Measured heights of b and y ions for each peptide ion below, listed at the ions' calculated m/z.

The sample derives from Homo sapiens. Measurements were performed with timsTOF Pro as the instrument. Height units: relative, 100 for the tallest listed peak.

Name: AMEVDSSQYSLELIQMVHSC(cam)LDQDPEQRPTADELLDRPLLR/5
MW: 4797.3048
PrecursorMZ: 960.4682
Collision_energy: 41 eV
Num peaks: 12
332.127 75 b3
431.196 84 b4
498.322 100 y8++
546.223 92 b5
654.441 41 y5
720.287 47 b7
848.345 37 b8
1010.053 61 y17++
1011.409 51 b9
1131.595 44 y19++
1239.706 17 y10
1390.614 13 b24++

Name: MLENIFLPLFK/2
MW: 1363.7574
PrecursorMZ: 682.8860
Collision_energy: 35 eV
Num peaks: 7
504.318 100 y4
601.301 79 b5
617.402 25 y5
764.471 20 y6
877.555 32 y7
991.598 46 y8
1120.640 67 y9

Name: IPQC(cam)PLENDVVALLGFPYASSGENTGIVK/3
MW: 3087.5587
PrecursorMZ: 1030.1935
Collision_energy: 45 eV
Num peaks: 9
661.833 78 y13++
709.370 54 b6
838.413 67 b7
1067.483 37 b9
1166.551 31 b10
1225.606 56 y12
1322.659 52 y13
1336.657 100 b12
1526.749 10 y15

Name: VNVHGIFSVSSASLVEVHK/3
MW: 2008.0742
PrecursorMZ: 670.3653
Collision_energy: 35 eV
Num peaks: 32
284.172 35 y2
306.179 2 y5++
383.240 21 y3
441.756 21 y8++
450.246 35 b4
485.272 25 y9++
507.267 21 b5
512.283 42 y4
520.780 42 b10++
528.788 30 y10++
578.322 17 y11++
599.814 37 b12++
611.351 68 y5
620.352 52 b6
643.330 28 b13++
724.435 21 y6
767.420 52 b7
811.467 45 y7
848.954 28 y16++
854.452 100 b8
863.462 27 b17++
882.504 15 y8
931.992 27 b18++
953.520 17 b9
955.510 2 y18++
969.536 25 y9
1040.552 15 b10
1056.568 30 y10
1155.637 9 y11
1198.621 22 b12
1242.669 25 y12
1285.654 31 b13